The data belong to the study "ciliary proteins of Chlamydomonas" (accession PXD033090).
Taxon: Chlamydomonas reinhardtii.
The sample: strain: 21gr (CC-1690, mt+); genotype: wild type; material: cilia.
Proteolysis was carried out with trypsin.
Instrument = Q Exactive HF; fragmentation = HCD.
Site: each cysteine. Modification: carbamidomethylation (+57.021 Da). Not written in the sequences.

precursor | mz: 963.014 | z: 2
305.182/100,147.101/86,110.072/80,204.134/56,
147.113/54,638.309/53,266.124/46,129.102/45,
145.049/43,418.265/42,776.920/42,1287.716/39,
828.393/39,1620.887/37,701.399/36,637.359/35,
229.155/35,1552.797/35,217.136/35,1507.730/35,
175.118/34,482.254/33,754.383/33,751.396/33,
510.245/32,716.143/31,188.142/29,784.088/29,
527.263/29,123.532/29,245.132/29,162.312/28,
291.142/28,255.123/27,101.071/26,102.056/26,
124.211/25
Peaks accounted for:
mz,ion
101.071,Q immonium
102.056,E immonium
110.072,H immonium
129.102,y1-H2O
147.113,y1
204.134,y2
217.136,a2
245.132,b2
266.124,internal QH
305.182,y3
418.265,y4
482.254,a4
510.245,b4
638.309,b5
751.396,b6
754.383,b12²⁺
776.920,y13²⁺
1287.716,y11
Top hit: IMQHQIEQLKEEITGK
Posterior probability: 0.99
Mods: none
Chemical formula: C83H141N23O27S
Share of listed intensity explained: 55%